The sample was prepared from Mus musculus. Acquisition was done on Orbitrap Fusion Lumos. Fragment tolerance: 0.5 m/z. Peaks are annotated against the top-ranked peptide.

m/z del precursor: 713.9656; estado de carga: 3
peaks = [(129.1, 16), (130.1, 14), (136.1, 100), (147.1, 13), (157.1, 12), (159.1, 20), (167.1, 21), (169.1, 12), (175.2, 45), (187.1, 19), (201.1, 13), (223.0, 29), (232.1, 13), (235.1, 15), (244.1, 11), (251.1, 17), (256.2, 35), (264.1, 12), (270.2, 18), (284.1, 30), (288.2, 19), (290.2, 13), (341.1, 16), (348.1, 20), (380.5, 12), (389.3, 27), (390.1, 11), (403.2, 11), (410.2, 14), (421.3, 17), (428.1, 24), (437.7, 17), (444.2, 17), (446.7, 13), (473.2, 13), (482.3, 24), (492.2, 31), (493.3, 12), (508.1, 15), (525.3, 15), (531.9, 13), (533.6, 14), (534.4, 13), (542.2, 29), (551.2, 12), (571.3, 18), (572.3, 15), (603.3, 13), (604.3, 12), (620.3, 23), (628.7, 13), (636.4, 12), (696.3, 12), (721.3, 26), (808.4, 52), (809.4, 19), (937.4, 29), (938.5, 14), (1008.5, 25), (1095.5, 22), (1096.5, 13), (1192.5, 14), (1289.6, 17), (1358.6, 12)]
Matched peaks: y1 +R 175.2, y2 +D 290.2, y3 +M 421.3, y4 +A 492.2, y5 +Q 620.3, y6 +T 721.3, y7 +S 808.4, y8 +E 937.4, y9 +A 1008.5, y10 +S 1095.5, y11 +P 1192.5, y3-18 403.2, y5-17 603.3, y13-98 1358.6, imm. W 159.1, y4 M+1 493.3, y7 M+1 809.4, y8 M+1 938.5, y10 M+1 1096.5
Putative IDs:
  AAPWGSNPS[Phospho]PSAESTQAMDR	0.85
  AAPWGS[Phospho]NPSPSAESTQAMDR	0.10
Formula: C85H131N26O35PS
Precursor mass error: +1.0 ppm
Cleavages seen: 11 of 19
Source protein: Dedicator of cytokinesis protein 7 (Dock7, Q8R1A4)
Neutral mass: 2138.875 Da
Order not shown by the fragments: A1-S9